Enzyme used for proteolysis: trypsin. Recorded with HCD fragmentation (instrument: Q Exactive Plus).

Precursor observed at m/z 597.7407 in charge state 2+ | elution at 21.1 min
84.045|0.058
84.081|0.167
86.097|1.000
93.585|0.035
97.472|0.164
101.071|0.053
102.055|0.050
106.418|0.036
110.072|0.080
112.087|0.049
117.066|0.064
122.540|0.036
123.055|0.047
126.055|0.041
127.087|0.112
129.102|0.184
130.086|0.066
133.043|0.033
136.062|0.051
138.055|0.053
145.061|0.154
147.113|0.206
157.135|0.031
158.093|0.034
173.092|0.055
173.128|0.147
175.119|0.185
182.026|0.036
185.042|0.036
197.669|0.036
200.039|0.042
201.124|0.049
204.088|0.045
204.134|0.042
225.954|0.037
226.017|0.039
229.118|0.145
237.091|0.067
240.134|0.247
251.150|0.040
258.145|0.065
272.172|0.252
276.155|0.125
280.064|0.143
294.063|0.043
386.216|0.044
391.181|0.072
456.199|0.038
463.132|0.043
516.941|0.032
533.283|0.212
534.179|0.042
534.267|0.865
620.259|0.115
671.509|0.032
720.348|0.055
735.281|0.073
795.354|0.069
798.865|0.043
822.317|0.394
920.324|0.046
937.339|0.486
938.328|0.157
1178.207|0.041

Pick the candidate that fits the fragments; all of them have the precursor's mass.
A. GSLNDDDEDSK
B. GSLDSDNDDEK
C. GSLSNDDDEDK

B, which is GSLDSDNDDEK. b and y ions with a match: 4 for A, 9 for B and 5 for C.

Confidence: 99%
Fragment ions: 86.10 = imm(L/I); 937.34 = y8; 822.32 = y7; 240.13 = b3-H2O; 147.11 = y1; 129.10 = y1-H2O; 84.08 = imm(K-NH3); 145.06 = b2; 173.13 = SL-CO internal; 229.12 = LD internal; 276.16 = y2; 620.26 = y5; 735.28 = y6; 391.18 = y3; 130.09 = y1-NH3; 258.15 = b3; 117.07 = a2; 84.05 = imm(E-H2O); 102.06 = imm(E); 201.12 = SL internal; 920.32 = y8-NH3